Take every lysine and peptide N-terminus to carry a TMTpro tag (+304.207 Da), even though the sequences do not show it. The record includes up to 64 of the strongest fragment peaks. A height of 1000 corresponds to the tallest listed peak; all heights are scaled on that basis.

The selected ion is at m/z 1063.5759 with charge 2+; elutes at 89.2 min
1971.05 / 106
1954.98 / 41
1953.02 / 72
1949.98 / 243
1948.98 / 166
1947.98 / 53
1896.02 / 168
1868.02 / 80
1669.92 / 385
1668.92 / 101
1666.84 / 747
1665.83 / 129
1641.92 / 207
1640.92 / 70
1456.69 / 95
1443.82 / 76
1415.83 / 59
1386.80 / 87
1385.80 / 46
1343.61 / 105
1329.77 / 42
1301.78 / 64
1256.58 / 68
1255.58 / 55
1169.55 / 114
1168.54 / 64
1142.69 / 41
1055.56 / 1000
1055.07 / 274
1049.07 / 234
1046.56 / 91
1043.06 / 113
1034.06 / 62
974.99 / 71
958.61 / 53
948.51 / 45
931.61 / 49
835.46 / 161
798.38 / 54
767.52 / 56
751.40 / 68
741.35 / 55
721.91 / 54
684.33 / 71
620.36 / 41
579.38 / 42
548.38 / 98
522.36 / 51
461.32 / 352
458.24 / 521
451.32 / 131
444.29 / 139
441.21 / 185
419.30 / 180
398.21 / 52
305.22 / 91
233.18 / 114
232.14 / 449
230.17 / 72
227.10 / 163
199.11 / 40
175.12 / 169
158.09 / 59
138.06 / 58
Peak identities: y1-NH3 = 158.09, y1 = 175.12, y2 = 232.14, tag ion = 305.22, y4-NH3 = 441.21, y4 = 458.24, b1 = 461.32, y6 = 684.33, b11^2 = 721.91, y7 = 741.35, b4-NH3 = 767.52, y8 = 798.38, b6 = 958.61, prec-NH3^2 = 1055.07, b8 = 1142.69, y11 = 1168.54, y12 = 1255.58, y12+i = 1256.58, b10 = 1385.80, a13 = 1640.92, y16 = 1665.83, b13 = 1668.92
Best candidate: RPLLSSPSWGGPEPEGR [0.99]
Modifications: only the fixed ones
Molecular formula: C88[13C]7H149N25[15N]2O28
Backbone bonds with an ion: 10 of 16
Protein match: Arf-GAP with GTPase, ANK repeat and PH domain-containing protein 2 (Agap2, Q3UHD9)
Protein's organism: Mus musculus
Observed mass: 2125.137 Da
Order taken from the database: P2-S5, P7-S8, P12-E13, P14-E15

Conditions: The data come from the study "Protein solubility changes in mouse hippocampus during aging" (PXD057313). Material from Mus musculus was analysed. Sample details: run type: fraction series; material: hippocampus; fraction: 1. enzyme=trypsin. Mass spectrometer Orbitrap Exploris 480, fragmentation HCD.